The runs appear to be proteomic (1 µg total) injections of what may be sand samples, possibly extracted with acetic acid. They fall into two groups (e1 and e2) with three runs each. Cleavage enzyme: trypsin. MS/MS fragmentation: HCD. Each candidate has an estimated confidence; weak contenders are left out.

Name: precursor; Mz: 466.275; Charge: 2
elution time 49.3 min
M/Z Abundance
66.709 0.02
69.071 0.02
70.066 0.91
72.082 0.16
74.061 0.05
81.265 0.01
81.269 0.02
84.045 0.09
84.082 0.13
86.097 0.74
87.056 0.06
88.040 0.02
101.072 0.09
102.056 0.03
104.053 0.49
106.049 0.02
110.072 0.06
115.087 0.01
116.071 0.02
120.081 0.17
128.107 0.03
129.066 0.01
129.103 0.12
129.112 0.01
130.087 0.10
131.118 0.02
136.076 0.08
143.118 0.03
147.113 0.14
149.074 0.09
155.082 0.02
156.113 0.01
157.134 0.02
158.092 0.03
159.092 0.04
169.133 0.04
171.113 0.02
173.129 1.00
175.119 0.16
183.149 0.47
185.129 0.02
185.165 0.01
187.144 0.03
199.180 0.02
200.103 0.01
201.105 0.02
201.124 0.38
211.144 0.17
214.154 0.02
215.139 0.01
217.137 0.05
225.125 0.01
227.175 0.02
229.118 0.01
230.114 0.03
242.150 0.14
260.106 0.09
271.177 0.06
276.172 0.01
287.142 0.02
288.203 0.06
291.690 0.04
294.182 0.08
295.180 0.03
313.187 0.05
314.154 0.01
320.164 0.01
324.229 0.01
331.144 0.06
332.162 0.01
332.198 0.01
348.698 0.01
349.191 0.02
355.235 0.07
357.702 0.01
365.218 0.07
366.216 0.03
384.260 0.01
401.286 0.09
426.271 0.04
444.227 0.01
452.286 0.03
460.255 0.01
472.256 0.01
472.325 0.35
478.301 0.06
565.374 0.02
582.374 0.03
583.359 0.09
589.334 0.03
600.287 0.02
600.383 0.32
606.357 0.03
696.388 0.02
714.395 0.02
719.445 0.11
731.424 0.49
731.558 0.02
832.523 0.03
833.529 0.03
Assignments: 175.119 -> y_1, 288.203 -> y_2, 401.286 -> y_3, 472.325 -> y_4, 600.383 -> y_5, 731.424 -> y_6, 366.216 -> y_6(2+), 201.124 -> b_2, 332.162 -> b_3, 158.092 -> y_1-NH3, 271.177 -> y_2-NH3, 384.260 -> y_3-NH3, 583.359 -> y_5-NH3, 714.395 -> y_6-NH3, 357.702 -> y_6-NH3(2+), 314.154 -> b_3-H2O, 173.129 -> a_2, 157.134 -> internal-AI-CO, 185.129 -> internal-AI, 199.180 -> internal-IL-CO, 200.103 -> internal-QA, 227.175 -> internal-IL, 260.106 -> internal-MQ, 313.187 -> internal-QAI, 331.144 -> internal-MQA, 426.271 -> internal-QAIL, 444.227 -> internal-LMQA, 84.045 -> imm Q-NH3, 86.097 -> imm L/I, 101.072 -> imm Q, 104.053 -> imm M, 129.112 -> imm R
Ranking: {"SLMQAILR": "99%"}
Modifications: none
Theoretical neutral mass: 930.5321 Da
Backbone bonds with an ion: 6 of 7
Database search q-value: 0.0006
Observed mass: 930.535 Da
Peptide ends: one end was not made by the enzyme
Stretches of unproven order: S1-L2